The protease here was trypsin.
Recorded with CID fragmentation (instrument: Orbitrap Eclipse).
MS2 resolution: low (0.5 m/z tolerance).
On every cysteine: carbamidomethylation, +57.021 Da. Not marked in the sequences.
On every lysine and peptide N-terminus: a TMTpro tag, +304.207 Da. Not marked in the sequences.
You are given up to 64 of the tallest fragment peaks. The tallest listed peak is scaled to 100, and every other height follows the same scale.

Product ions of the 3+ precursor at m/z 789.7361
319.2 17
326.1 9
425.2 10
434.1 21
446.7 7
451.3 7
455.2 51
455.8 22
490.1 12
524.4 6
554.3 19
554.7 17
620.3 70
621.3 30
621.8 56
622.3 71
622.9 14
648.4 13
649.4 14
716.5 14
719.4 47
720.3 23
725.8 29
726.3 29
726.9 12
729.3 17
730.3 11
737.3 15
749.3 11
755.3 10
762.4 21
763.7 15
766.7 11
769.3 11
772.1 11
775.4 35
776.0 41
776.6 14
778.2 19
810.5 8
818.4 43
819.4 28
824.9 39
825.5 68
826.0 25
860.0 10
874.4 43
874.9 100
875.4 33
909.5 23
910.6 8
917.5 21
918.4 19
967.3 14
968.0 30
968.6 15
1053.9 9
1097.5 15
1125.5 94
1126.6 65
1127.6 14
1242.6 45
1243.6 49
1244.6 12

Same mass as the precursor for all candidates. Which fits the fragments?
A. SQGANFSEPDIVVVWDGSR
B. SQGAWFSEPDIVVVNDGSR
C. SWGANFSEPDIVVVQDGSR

Pick A, SQGANFSEPDIVVVWDGSR.

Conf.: confident, 99%
Peak labels: {"y3": 319.2, "y4": 434.1, "y5": 620.3, "y5 13C": 621.3, "y11 2+": 621.8, "b4": 648.4, "y6": 719.4, "y6 13C": 720.3, "b11 2+": 725.8, "b5": 762.4, "b12 2+": 775.4, "y7": 818.4, "y7 13C": 819.4, "b13 2+": 824.9, "b14 2+": 874.9, "b6": 909.5, "b6 13C": 910.6, "y8": 917.5, "a7": 968.6, "b18 2+ or a8": 1097.5, "b8": 1125.5, "b8 13C": 1126.6, "y11": 1242.6}